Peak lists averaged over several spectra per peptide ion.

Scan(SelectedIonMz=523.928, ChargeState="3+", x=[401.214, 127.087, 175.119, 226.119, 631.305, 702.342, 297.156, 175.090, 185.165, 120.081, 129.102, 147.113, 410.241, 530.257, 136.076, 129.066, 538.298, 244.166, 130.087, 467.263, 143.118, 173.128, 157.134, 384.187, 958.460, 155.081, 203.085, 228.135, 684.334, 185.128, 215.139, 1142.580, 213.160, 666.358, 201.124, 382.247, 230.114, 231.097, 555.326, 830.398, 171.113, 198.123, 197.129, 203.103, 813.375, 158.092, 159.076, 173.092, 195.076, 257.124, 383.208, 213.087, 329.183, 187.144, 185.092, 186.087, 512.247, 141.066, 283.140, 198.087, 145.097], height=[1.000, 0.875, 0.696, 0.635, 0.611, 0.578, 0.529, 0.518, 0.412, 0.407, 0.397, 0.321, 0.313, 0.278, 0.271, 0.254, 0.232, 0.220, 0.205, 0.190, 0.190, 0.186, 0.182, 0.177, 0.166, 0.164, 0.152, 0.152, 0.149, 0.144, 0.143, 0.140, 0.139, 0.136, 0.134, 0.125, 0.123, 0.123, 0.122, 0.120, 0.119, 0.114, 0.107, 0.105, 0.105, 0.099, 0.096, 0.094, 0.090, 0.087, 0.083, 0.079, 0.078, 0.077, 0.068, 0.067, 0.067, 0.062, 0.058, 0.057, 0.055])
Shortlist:
1) AMPQALGAQATEPER (0.99)
Molecular formula: C65H108N20O23S
Calculated monoisotopic mass: 1568.7617 Da
Explained intensity: 45%
From protein: Pyruvate dehydrogenase [ubiquinone] (poxB, P07003)
Protein's organism: Escherichia coli
Order taken from the database: A1-M2, P3-Q4, A5-L6, G7-A8, P13-E14
Identified fragments:
158.092 → y1-NH3
175.090 → a2
175.119 → y1
203.085 → b2
257.124 → internal-GAQ
297.156 → internal-PQA
383.208 → y3-H2O
384.187 → y3-NH3
401.214 → y3
410.241 → internal-PQAL
467.263 → internal-PQALG
512.247 → y4-H2O
530.257 → y4
538.298 → internal-PQALGA
631.305 → y5
702.342 → y6
813.375 → y7-NH3
830.398 → y7
958.460 → y9
1142.580 → y11

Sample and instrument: Organism: Escherichia coli. Dissociation method: HCD.